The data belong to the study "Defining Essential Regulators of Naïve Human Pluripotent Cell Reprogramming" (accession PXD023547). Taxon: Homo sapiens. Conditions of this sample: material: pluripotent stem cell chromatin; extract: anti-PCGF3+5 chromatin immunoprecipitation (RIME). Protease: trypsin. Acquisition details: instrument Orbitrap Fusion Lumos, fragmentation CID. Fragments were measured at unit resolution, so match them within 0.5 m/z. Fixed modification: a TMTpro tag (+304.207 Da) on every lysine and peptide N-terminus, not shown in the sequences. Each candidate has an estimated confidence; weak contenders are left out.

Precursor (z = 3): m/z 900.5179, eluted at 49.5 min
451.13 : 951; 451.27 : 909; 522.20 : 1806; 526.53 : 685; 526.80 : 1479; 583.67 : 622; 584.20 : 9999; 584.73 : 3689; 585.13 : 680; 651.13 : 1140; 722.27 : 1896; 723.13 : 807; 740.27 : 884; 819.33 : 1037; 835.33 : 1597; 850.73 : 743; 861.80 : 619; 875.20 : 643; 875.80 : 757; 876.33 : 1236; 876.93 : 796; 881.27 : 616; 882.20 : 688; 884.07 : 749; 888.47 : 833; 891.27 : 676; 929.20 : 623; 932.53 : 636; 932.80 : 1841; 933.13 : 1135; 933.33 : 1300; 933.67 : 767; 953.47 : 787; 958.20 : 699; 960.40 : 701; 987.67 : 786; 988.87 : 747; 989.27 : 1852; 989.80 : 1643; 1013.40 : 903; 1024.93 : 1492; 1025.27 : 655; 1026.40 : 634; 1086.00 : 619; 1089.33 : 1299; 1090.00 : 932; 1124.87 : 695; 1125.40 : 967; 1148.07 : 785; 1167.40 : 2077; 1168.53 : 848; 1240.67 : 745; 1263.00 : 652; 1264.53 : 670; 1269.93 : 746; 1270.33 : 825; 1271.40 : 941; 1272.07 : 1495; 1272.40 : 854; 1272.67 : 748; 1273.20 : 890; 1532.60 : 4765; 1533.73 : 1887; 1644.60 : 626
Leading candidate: SLKDDPSQSANLLAEAK
Confidence: 99%
Monoisotopic mass: 2698.5323 Da; Precursor error: -0.2 ppm; Explained intensity: 50%; Bonds covered: 11 of 16; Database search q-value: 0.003; Protein: Immunoglobulin G-binding protein A (spa, P38507); Residues whose order the peaks leave open: S1-D4, S7-Q8, S9-A10
Ion assignments: y1 (451.13), y2 (522.20), b4++ (526.80), b5++ (584.20), y3 (651.13), y4 (722.27), y4 13C (723.13), b8++ (740.27), b10++ (819.33), y5 (835.33), b11++ (876.33), b12++ (932.80), b13++ (989.27), b14++ (1024.93), b16++ (1125.40), b5 (1167.40), b5 13C (1168.53), b6 (1264.53), y12 (1532.60), y12 13C (1533.73)